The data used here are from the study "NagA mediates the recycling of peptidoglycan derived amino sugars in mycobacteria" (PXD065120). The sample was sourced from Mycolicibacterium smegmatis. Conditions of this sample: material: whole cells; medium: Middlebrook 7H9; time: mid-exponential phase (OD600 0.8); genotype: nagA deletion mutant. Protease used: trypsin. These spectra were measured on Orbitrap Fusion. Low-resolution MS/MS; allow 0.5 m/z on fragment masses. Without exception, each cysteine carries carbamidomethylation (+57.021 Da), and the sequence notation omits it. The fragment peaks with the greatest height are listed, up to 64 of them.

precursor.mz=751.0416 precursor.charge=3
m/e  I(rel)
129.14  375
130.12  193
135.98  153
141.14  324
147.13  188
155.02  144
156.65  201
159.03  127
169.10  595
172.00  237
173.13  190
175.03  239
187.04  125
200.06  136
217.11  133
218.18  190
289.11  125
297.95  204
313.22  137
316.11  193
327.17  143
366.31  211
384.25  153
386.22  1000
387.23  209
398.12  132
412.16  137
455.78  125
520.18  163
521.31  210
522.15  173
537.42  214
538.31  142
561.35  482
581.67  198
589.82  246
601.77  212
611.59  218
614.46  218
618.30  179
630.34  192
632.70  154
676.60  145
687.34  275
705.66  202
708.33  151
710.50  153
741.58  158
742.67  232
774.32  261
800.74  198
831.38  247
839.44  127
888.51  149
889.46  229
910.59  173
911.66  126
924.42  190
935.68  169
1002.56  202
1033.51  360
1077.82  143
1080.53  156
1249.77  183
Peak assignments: 147.13 [y1+] | 218.18 [y2+] | 289.11 [y3+] | 386.22 [y4+] | 630.34 [y6+] | 687.34 [y7+] | 831.38 [y9+] | 888.51 [y10+] | 1002.56 [y11+] | 1077.82 [y23++] | 169.10 [b2+] | 561.35 [b11++] | 589.82 [b12++] | 1249.77 [b13+] | 129.14 [y1-H2O+] | 200.06 [y2-H2O+] | 141.14 [a2+] | 537.42 [b5+ or y12++] | 387.23 [y4+ iso1]
Hits: {"PAVLRPAGEDDGANGGSGPFPAAK": "99%"}
Mods: none; Formula: C97H151N29O33; Bond coverage: 13 of 23; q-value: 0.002; Protein match: Beta sliding clamp (dnaN, A0QND6); Location: 360-383; Stretches of unproven order: V3-D11, G16-S17, P19-F20